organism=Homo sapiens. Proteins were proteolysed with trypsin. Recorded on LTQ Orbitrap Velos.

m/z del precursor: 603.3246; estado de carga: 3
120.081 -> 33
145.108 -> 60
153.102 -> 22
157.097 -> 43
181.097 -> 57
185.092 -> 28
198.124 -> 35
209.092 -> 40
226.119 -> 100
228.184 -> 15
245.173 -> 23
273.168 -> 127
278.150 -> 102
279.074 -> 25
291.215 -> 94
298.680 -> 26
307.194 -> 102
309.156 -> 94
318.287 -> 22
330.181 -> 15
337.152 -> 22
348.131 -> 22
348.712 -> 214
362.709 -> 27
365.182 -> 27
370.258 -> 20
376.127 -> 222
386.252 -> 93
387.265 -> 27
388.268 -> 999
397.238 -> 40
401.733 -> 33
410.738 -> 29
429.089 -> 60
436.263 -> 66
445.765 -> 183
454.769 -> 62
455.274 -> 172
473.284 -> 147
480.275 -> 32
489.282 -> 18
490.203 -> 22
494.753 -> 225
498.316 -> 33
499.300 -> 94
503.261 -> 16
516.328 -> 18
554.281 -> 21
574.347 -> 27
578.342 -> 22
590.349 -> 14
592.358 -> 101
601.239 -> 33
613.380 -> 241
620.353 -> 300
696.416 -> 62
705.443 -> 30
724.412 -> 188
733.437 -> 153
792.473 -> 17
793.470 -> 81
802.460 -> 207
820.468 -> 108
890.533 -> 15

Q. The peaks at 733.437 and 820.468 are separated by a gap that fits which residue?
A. Delta = 87.031; match: serine (S) (residue mass 87.032).

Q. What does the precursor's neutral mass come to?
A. 1806.952 Da. Working: subtract the proton mass 1.00728 from the m/z, then multiply by 3.

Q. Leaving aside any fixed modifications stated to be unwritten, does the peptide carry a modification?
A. Yes. What should be reported: an iTRAQ 4-plex tag on the N-terminus, phosphorylation on T9 and an iTRAQ 4-plex tag on K13.

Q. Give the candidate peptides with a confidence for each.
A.
- (+144.10)-QLSFISPPT(+79.97)PQPK(+144.10) (99%)

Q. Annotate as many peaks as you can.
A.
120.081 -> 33 immonium F
145.108 -> 60 intact tag
153.102 -> 22 ?
157.097 -> 43 SP-CO internal
181.097 -> 57 ?
185.092 -> 28 SP internal
198.124 -> 35 PQ-CO internal
209.092 -> 40 ?
226.119 -> 100 PQ internal
228.184 -> 15 ?
245.173 -> 23 a1
273.168 -> 127 b1
278.150 -> 102 ?
279.074 -> 25 PT(+79.97) internal
291.215 -> 94 y1
298.680 -> 26 y4-NH3^2
307.194 -> 102 y4^2
309.156 -> 94 ?
318.287 -> 22 ?
330.181 -> 15 ?
337.152 -> 22 ?
348.131 -> 22 ?
348.712 -> 214 y5-H3PO4^2
362.709 -> 27 ?
365.182 -> 27 ?
370.258 -> 20 y2-H2O
376.127 -> 222 PPT(+79.97) internal
386.252 -> 93 b2
387.265 -> 27 ?
388.268 -> 999 y2
397.238 -> 40 y6-H3PO4^2
401.733 -> 33 ?
410.738 -> 29 ?
429.089 -> 60 ?
436.263 -> 66 ?
445.765 -> 183 y7-H3PO4^2
454.769 -> 62 ?
455.274 -> 172 b3-H2O
473.284 -> 147 b3
480.275 -> 32 ?
489.282 -> 18 y8-H3PO4^2
490.203 -> 22 ?
494.753 -> 225 y7^2
498.316 -> 33 y3-H2O
499.300 -> 94 y3-NH3
503.261 -> 16 ?
516.328 -> 18 y3
554.281 -> 21 ?
574.347 -> 27 ?
578.342 -> 22 ?
590.349 -> 14 ?
592.358 -> 101 a4
601.239 -> 33 PPT(+79.97)PQ internal
613.380 -> 241 y4
620.353 -> 300 b4
696.416 -> 62 y5-H3PO4
705.443 -> 30 a5
724.412 -> 188 ?
733.437 -> 153 b5
792.473 -> 17 a6
793.470 -> 81 y6-H3PO4
802.460 -> 207 b6-H2O
820.468 -> 108 b6
890.533 -> 15 ?